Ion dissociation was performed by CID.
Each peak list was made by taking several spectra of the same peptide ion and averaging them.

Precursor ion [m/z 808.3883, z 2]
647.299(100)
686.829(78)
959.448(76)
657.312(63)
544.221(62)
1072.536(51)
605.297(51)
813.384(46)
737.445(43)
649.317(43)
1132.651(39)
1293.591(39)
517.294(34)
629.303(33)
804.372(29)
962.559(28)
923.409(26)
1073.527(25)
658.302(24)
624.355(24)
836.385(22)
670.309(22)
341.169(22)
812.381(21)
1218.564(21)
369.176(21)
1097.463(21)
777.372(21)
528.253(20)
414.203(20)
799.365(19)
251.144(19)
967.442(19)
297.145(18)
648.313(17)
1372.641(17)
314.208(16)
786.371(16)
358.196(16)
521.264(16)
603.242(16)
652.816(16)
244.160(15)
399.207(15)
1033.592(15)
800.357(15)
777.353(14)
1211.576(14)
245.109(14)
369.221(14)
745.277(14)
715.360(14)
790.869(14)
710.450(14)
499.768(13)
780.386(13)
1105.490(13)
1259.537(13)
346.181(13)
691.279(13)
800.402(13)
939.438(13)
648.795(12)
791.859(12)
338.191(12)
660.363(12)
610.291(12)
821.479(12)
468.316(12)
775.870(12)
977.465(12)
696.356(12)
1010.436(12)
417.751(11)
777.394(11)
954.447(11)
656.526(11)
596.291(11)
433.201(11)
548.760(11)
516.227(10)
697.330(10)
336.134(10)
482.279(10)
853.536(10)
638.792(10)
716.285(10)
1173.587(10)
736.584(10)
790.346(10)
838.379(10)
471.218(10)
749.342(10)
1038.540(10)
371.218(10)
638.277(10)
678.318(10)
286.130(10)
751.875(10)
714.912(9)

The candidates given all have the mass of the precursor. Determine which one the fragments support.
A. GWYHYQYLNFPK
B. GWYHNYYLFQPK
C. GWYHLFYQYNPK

Choose C, GWYHLFYQYNPK. Series b and y, matched ions: 6 for A, 7 for B and 12 for C.

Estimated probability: 0.99
Marked peaks: y2 (244.16) | y3-17 (341.17) | y3 (358.20) | internal YHL (414.20) | a4 (516.23) | y4 (521.26) | y8-17^2 (528.25) | b4 (544.22) | y9^2 (605.30) | a5 (629.30) | y5 (649.32) | b5 (657.31) | y10-17^2 (678.32) | y10^2 (686.83) | b6-18 (786.37) | prec-18^2 (799.37) | b6 (804.37) | y6 (812.38) | a7 (939.44) | y7 (959.45) | b7 (967.44) | y8 (1072.54) | y8 isotope (1073.53)